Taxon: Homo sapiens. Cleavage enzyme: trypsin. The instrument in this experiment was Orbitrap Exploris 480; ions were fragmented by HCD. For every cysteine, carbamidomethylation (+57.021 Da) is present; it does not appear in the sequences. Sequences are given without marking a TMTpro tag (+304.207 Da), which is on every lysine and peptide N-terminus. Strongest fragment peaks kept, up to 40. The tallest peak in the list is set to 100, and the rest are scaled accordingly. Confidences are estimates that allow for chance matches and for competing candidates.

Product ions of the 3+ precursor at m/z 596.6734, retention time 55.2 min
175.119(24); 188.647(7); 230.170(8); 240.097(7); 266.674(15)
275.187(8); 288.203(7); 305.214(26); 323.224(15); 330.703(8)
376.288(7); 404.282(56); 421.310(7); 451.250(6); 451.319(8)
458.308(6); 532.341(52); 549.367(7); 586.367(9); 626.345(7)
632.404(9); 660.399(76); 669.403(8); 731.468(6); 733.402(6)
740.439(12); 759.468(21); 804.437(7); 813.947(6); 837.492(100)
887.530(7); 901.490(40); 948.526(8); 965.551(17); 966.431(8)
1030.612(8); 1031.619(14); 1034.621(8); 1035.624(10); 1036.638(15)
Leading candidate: VQQVQPAM(ox)QAVIR (0.99)
Elemental formula: C71[13C]7H135N21[15N]2O22S; Error: -3.6 ppm; Cleavages seen: 11 of 12; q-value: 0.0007; Protein match: Protein Niban 2 (NIBAN2, Q96TA1); Residues: 294-306; Neutral mass: 1786.998 Da
Fragment annotation:
175.119(24) y1; 188.647(7) ?; 230.170(8) ?; 240.097(7) ?; 266.674(15) ?
275.187(8) ?; 288.203(7) y2; 305.214(26) whole tag; 323.224(15) ?; 330.703(8) ?
376.288(7) a1; 404.282(56) b1; 421.310(7) ?; 451.250(6) y8++; 451.319(8) ?
458.308(6) y4; 532.341(52) b2; 549.367(7) ?; 586.367(9) y5; 626.345(7) ?
632.404(9) a3; 660.399(76) b3; 669.403(8) y6-CH4SO; 731.468(6) a4; 733.402(6) y6
740.439(12) y7-CH4SO; 759.468(21) b4; 804.437(7) y7; 813.947(6) ?; 837.492(100) y8-CH4SO
887.530(7) b5; 901.490(40) y8; 948.526(8) ?; 965.551(17) y9-CH4SO; 966.431(8) ?
1030.612(8) ?; 1031.619(14) ?; 1034.621(8) ?; 1035.624(10) ?; 1036.638(15) ?